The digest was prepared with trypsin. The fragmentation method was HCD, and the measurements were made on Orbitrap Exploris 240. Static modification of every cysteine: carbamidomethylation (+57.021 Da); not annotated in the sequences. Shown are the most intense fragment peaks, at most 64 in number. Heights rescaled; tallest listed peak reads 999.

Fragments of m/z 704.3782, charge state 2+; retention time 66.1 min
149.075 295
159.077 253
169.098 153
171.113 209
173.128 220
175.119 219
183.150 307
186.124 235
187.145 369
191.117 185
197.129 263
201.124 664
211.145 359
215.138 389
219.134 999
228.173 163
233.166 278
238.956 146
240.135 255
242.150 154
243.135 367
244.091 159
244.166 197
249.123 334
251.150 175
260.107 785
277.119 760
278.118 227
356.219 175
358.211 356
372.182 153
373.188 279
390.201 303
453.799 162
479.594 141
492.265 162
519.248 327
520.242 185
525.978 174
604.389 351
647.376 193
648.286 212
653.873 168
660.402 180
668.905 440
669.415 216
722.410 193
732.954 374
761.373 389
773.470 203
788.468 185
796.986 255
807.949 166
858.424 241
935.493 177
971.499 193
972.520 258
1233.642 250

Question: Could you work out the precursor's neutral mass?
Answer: From (m/z − 1.00728) × 2 we get 1406.742 Da.

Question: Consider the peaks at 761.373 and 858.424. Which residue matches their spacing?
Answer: The gap comes to 97.051. The residue that fits is proline (P), residue mass 97.053.

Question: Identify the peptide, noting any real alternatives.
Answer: FEIEIEPIFASL
Probability: 90%
Competing matches: FEIEIEPLFASI (5%)
Mass alone cannot separate the I and L versions.

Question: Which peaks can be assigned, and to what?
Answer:
201.12	y2-H2O+
219.13	y2+
249.12	a2+
277.12	b2+
356.22	int(IEI)
358.21	int(PIF)
390.20	b3+
519.25	b4+
647.38	y6+
761.37	b6+
858.42	b7+
971.50	b8+

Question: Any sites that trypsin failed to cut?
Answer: It has none.

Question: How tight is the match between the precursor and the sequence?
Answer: The theoretical value, m/z 704.3739, yields a relative error of +6.0 ppm.

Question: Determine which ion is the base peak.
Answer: m/z 219.134 represents y2+, namely the last 2 residues (SL), charge 1+.

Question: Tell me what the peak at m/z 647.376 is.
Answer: At m/z 647.376 the ion is y6+, which denotes the last 6 residues (PIFASL), charge 1+.